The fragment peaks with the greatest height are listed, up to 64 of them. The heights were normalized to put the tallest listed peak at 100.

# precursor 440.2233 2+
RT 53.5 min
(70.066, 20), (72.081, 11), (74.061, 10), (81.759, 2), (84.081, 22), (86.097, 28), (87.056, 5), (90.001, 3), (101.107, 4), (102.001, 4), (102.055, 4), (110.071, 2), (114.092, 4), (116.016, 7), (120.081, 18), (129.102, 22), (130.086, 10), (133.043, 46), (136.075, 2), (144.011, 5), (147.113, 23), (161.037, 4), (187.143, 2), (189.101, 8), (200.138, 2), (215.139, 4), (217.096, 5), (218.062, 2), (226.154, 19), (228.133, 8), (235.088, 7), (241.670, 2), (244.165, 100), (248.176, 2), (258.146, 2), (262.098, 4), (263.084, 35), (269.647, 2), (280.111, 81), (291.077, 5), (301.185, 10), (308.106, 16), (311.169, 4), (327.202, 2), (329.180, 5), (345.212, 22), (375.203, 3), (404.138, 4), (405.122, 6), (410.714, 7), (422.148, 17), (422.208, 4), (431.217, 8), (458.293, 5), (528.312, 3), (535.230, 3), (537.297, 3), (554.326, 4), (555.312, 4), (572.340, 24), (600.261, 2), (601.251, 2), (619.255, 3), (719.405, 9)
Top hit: C[+57.0215]FNLTPK (confidence 99%)
PTMs: carbamidomethylation on C1
Elemental formula: C39H62N10O11S
Theoretical neutral mass: 878.4320 Da
Precursor error: +0.0 ppm
Intensity explained: 79%
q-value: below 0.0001
From protein: Choline dehydrogenase (BATR1942_13340, A0ABM5M0C2)
Location: 394-400
Protein's organism: Bacillus atrophaeus
Observed mass: 878.432 Da
Fragment ions:
  70.066 immonium P
  74.061 immonium T
  84.081 immonium K-NH3
  86.097 immonium L/I
  87.056 immonium N
  101.107 immonium K
  120.081 immonium F
  129.102 y1-H2O
  130.086 y1-NH3
  133.043 a1
  147.113 y1
  187.143 int. LT-CO
  200.138 int. NL-CO
  215.139 int. LT
  226.154 y2-H2O
  228.133 int. NL
  244.165 y2
  280.111 a2
  308.106 b2
  311.169 int. NLT-H2O
  327.202 y3-H2O
  329.180 int. NLT
  345.212 y3
  375.203 int. FNL
  404.138 b3-H2O
  405.122 b3-NH3
  422.148 b3
  431.217 parent-H2O²⁺
  458.293 y4
  535.230 b4
  554.326 y5-H2O
  555.312 y5-NH3
  572.340 y5
  619.255 b5-NH3
  719.405 y6

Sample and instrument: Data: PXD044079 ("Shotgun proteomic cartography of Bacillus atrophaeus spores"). Sample organism: Bacillus atrophaeus ATCC 9372. Sample conditions: strain: ATCC 9372; material: spores; extract: SDS-PAGE single band, trypsin digest. The protease used was trypsin. Acquired on Q Exactive HF.